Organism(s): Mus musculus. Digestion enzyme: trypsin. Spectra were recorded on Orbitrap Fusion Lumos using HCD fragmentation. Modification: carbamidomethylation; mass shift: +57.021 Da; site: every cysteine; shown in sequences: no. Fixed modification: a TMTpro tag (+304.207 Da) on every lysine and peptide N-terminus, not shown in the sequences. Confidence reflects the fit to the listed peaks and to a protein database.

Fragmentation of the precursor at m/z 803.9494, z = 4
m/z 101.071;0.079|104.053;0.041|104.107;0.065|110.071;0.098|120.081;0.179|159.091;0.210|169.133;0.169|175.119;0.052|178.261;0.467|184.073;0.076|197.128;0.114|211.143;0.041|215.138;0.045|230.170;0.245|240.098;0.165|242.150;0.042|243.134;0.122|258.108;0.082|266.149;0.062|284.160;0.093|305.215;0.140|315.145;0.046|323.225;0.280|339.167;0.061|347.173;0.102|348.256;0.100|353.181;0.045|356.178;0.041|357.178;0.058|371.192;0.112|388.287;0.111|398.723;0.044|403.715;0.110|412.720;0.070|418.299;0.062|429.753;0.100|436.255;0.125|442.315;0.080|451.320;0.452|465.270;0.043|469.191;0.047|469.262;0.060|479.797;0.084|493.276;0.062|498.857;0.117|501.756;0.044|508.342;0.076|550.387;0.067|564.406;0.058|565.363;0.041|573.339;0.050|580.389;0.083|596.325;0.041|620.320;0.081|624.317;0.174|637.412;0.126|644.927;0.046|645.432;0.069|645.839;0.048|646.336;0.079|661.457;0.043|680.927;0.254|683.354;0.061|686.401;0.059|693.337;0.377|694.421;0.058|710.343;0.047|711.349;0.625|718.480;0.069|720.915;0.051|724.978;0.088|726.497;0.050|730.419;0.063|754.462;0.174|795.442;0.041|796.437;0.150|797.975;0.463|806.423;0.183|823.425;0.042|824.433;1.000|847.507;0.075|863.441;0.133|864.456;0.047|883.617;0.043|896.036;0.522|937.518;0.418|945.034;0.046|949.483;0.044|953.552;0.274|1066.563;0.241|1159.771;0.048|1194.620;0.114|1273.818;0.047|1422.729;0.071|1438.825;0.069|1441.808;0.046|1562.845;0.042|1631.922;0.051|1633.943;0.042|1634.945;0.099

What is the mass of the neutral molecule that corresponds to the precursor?
3211.768 Da [(m/z − 1.00728) × 4].

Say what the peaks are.
m/z 101.071: imm Q
m/z 104.053: imm M
m/z 120.081: imm F
m/z 169.133: int PV-CO
m/z 197.128: int PV
m/z 215.138: int IE-CO
m/z 240.098: int EQ-H2O
m/z 242.150: int QL
m/z 243.134: int IE
m/z 258.108: int EQ
m/z 266.149: int PVS-H2O
m/z 284.160: int PVS
m/z 305.215: intact tag
m/z 353.181: int IEQ-H2O
m/z 357.178: int QLD
m/z 371.192: int IEQ
m/z 436.255: b1
m/z 442.315: y2^2
m/z 451.320: y1
m/z 493.276: b2
m/z 498.857: y3^2
m/z 580.389: y4^2
m/z 596.325: a3
m/z 624.317: b3
m/z 637.412: y5^2
m/z 680.927: y6^2
m/z 683.354: a4
m/z 693.337: b4-H2O
m/z 711.349: b4
m/z 754.462: y7^2
m/z 796.437: a5
m/z 797.975: y8^2
m/z 806.423: b5-H2O
m/z 824.433: b5
m/z 847.507: y9^2
m/z 883.617: y2
m/z 896.036: y10^2
m/z 937.518: b6
m/z 945.034: y11-NH3^2
m/z 953.552: y11^2
m/z 1066.563: b7
m/z 1159.771: y4
m/z 1194.620: b8
m/z 1273.818: y5
m/z 1422.729: b10

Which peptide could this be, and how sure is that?
MGMSIIEQLDPVSFSNYLKK
Est. probability: 0.90
Competing matches: none

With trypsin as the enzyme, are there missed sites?
Number missed: 1, directly after K19.

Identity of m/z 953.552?
The m/z 953.552 peak is y11^2, meaning the last 11 residues (DPVSFSNYLKK), charge 2+.